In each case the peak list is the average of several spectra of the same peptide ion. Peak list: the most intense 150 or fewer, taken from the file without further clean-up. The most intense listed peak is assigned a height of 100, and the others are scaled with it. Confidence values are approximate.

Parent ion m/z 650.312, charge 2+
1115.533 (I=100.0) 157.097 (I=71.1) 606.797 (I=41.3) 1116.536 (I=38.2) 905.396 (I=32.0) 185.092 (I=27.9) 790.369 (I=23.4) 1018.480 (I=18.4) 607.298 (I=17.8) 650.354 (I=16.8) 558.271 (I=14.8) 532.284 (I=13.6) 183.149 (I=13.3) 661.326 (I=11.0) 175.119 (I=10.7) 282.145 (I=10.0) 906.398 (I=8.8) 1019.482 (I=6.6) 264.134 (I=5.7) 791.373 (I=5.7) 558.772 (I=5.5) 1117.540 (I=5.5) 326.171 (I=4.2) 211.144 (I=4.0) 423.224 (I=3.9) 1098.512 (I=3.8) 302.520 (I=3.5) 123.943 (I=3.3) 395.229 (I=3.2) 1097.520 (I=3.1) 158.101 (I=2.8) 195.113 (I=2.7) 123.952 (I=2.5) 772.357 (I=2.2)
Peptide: SPPLDEEGNSVR
How sure: 0.99
Modified residues: none; Calculated monoisotopic mass: 1298.6103 Da; Intensity explained: 95%; Backbone bonds with an ion: 8 of 11
Identified fragments:
| m/z | ion |
|---|---|
| 1115.533 | y10 |
| 157.097 | a2 |
| 606.797 | y11++ |
| 1116.536 | y10 isotope |
| 905.396 | y8 |
| 185.092 | b2 |
| 790.369 | y7 |
| 1018.480 | y9 |
| 607.298 | y11++ isotope |
| 558.271 | y10++ |
| 532.284 | y5 |
| 183.149 | internal-PL-CO |
| 661.326 | y6 |
| 175.119 | y1 |
| 282.145 | b3 |
| 906.398 | y8 isotope |
| 1019.482 | y9 isotope |
| 264.134 | b3-H2O |
| 791.373 | y7 isotope |
| 558.772 | y10++ isotope |
| 1117.540 | y10 2nd isotope |
| 326.171 | internal-PLD |
| 211.144 | internal-PL |
| 423.224 | internal-PPLD |
| 1098.512 | y10-NH3 |
| 395.229 | b4 |
| 1097.520 | y10-H2O |
| 158.101 | a2 isotope |
| 195.113 | internal-PP |
| 772.357 | y7-H2O |

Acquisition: The sample derives from Escherichia coli. Peptide fragmentation: HCD.